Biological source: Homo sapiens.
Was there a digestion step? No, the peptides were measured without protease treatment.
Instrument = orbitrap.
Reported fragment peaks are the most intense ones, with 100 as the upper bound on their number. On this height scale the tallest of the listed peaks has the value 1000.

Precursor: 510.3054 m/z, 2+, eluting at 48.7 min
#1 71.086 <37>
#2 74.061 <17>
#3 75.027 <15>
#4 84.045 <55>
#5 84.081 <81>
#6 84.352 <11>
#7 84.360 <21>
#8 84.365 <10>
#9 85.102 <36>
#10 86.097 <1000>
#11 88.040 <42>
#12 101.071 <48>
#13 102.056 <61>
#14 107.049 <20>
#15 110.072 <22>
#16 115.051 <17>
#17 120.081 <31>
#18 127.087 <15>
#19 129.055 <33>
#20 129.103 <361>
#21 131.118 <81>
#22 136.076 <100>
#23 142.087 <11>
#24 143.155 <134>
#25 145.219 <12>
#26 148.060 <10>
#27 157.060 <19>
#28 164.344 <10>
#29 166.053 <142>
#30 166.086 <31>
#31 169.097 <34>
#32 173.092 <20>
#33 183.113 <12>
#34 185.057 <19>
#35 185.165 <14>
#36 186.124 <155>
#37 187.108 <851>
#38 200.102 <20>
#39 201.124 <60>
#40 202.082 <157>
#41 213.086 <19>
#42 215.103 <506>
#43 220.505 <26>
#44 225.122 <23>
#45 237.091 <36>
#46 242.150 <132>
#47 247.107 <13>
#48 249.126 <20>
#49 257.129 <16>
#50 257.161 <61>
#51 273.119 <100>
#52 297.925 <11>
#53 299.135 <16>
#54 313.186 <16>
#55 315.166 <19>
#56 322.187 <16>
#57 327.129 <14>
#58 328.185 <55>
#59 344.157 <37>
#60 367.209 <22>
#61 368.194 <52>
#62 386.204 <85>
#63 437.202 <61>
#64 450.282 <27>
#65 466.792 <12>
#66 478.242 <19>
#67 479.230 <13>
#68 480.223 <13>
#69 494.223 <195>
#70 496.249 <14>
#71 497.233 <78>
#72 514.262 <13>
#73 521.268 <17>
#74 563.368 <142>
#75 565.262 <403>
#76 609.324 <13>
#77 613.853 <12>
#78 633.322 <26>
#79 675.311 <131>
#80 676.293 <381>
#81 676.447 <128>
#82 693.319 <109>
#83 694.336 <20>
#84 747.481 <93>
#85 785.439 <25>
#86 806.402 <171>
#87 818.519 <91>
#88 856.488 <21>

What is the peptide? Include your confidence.
SNAAIIKRF (very high)

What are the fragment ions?
imm. L/I (86.097); b2 (202.082); y4 (563.368); y5 (676.447); b3 (273.119); y6 (747.481); y7 (818.519); imm. K-NH3 (84.081); b4 (344.157); y1 (166.086); imm. F (120.081); y3 (450.282); b2-NH3 (185.057); y2 (322.187); b4-NH3 (327.129); y8^2 (466.792)

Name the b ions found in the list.
b2, b3 and b4.

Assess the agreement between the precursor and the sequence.
The theoretical value, m/z 510.3035, yields a relative error of +3.8 ppm.

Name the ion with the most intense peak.
The signal at m/z 86.097 corresponds to imm. L/I, namely the immonium ion of leucine or isoleucine.